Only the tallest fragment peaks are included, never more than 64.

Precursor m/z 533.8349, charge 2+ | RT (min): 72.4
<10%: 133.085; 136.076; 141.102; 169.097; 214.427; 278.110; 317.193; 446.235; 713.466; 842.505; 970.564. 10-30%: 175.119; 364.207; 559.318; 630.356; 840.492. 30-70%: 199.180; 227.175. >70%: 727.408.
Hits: {"LLLPALEAAR": "high, 99%"}
Modified residues: none
Elemental formula: C49H87N13O13
Explained intensity: 92%
Backbone bonds with an ion: 7 of 9
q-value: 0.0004
Residues whose order the peaks leave open: none
Assignments:
m/z 141.102: PA-CO internal
m/z 169.097: PA internal
m/z 175.119: y1
m/z 199.180: a2
m/z 227.175: b2
m/z 317.193: y3
m/z 364.207: y7 2+
m/z 446.235: y4
m/z 559.318: y5
m/z 630.356: y6
m/z 727.408: y7
m/z 840.492: y8

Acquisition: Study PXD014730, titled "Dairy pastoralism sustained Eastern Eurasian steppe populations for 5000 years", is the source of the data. Sample details: organism: Homo sapiens (ancient); material: dental calculus; extract: demineralized, SP3 protein extraction. Enzymatic digestion was performed using trypsin. Analysis was carried out on Q Exactive.